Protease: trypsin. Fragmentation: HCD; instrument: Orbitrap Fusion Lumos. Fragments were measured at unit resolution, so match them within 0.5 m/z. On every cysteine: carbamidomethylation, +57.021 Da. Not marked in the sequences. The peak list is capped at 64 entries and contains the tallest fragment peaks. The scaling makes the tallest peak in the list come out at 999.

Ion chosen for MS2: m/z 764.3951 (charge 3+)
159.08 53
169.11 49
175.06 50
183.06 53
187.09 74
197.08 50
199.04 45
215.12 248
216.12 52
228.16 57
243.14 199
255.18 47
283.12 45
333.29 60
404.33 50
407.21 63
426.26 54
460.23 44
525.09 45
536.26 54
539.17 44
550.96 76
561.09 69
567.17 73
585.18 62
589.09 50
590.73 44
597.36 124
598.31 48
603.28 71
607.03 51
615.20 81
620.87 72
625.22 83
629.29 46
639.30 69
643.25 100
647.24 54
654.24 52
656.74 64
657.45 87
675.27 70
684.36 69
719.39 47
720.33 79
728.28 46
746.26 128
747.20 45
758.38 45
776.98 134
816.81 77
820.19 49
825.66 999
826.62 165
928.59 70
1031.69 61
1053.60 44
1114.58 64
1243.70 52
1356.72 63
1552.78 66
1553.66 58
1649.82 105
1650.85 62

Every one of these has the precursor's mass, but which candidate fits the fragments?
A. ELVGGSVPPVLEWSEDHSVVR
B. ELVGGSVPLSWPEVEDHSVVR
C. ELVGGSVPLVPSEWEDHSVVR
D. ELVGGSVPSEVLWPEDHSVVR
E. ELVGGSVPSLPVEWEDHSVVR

Answer: A
b and y ions with a match: 14 for A, 10 for B, 11 for C, 10 for D and 10 for E.

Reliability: secure, 99%
Matched peaks:
* 159.08 = imm W
* 175.06 = y(1)
* 187.09 = y(3)++
* 215.12 = a(2)
* 243.14 = b(2)
* 460.23 = y(4)
* 597.36 = y(5)
* 598.31 = y(5) iso1
* 719.39 = y(12)-H2O++
* 728.28 = y(12)++
* 776.98 = y(13)++
* 825.66 = y(14)++
* 928.59 = y(8)
* 1114.58 = y(9)
* 1243.70 = y(10)
* 1356.72 = y(11)
* 1552.78 = y(13)
* 1553.66 = y(13) iso1
* 1649.82 = y(14)
* 1650.85 = y(14) iso1